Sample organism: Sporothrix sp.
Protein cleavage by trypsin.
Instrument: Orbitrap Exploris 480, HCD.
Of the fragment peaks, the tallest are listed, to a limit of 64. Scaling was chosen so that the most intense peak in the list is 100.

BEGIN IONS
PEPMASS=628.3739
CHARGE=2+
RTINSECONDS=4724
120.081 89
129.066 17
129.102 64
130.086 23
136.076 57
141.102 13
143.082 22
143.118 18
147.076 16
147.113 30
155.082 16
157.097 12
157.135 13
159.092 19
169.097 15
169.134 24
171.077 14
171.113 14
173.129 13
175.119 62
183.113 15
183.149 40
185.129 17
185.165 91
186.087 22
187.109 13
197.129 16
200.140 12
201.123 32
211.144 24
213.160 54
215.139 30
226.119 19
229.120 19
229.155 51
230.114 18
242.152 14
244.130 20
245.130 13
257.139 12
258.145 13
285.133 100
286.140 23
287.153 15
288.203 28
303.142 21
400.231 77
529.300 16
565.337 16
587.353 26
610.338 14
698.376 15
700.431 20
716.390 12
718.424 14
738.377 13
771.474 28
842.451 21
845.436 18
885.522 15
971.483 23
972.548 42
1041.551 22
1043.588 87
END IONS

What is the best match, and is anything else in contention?
VIASNALGELIR
Reliability: 0.99

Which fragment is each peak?
175.119	y1
185.165	a2
213.160	b2
242.152	internal ALG
288.203	y2
587.353	y5
700.431	y6
771.474	y7
885.522	y8
972.548	y9
1043.588	y10

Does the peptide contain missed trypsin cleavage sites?
It has none.

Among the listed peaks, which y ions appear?
y1, y2, y5, y6, y7, y8, y9 and y10.